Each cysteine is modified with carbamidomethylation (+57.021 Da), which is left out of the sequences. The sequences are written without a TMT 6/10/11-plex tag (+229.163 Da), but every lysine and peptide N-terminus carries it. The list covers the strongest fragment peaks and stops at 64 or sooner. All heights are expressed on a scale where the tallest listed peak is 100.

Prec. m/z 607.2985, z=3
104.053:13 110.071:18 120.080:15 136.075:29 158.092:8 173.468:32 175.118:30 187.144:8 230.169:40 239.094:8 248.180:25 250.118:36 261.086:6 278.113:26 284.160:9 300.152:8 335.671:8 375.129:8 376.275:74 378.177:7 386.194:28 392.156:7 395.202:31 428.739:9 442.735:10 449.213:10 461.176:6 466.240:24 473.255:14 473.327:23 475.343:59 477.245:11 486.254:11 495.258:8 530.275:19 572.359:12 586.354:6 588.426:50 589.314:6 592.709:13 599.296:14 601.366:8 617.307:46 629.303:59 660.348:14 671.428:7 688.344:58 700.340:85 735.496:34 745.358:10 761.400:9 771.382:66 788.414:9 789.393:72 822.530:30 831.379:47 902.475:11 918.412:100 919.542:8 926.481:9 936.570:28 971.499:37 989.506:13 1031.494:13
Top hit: DGAGSATLSMAYAGYR (prob. 99%)
Modified residues: only the fixed ones
Formula: C75[13C]4H123N20[15N]O26S
Theoretical neutral mass: 1818.8773 Da
Share of listed intensity explained: 56%
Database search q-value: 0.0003
Protein match: Malate dehydrogenase (CTHT_0070260, G0SHJ7)
Observed mass: 1818.874 Da
Interpreted peaks:
imm(M): 104.053
imm(Y): 136.075
y1-NH3: 158.092
y1: 175.118
tag ion: 230.169
y3-NH3: 378.177
y3: 395.202
y4-NH3: 449.213
y4: 466.240
b3: 473.255
b4: 530.275
a5: 589.314
b5-H2O: 599.296
b5: 617.307
y5: 629.303
a6: 660.348
b6: 688.344
y6: 700.340
a7: 761.400
b7-H2O: 771.382
b7: 789.393
y7: 831.379
b8: 902.475
y8: 918.412
b9-H2O: 971.499
b9: 989.506
y9: 1031.494

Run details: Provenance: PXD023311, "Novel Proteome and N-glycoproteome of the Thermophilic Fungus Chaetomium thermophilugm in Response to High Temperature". The sample under study is from Thermochaetoides thermophila. Sample details: strain: CGMCC 3.17990; material: mycelium; medium: CCM medium; time: 3 days growth; temperature: 30, 50 and 55 °C mixed in one TMT set; fraction: 13. Digestion was done with trypsin. The spectra come from Q Exactive Plus, and fragmentation was by HCD.